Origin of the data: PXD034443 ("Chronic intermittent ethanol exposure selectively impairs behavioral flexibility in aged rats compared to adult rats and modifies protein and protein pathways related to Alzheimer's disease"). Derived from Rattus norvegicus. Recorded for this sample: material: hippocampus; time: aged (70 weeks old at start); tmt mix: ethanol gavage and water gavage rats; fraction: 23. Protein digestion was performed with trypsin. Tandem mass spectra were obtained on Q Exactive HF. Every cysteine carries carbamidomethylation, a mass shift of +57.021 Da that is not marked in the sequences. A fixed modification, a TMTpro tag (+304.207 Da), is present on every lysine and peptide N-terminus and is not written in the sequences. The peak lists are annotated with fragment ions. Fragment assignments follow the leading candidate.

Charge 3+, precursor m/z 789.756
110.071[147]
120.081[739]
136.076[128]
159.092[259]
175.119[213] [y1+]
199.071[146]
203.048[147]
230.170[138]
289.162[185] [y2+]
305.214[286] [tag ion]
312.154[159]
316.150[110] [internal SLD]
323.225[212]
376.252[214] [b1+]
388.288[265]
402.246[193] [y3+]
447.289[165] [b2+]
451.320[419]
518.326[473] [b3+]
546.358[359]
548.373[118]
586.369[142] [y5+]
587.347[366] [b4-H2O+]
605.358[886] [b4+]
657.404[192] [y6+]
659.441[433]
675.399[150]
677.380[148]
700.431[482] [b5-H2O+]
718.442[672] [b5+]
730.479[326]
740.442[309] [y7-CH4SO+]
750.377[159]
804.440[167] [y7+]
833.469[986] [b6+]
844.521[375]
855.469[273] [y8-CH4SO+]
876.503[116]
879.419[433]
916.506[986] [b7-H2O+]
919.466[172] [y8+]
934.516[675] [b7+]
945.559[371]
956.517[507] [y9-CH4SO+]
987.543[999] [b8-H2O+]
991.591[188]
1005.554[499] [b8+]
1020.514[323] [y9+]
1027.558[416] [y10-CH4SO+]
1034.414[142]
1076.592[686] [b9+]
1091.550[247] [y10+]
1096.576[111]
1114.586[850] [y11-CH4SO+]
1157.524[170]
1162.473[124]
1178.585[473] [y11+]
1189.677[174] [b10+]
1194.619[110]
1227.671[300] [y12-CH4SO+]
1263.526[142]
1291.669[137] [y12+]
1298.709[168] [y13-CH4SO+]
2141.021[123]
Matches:
  AAASLDTAALSATDM[Oxidation]ALALNR 0.99
Chemical formula: C93[13C]7H172N26[15N]2O35S
Calculated monoisotopic mass: 2366.2436 Da
Bonds covered: 19 of 20
Organism: Rattus norvegicus
Neutral mass: 2366.246 Da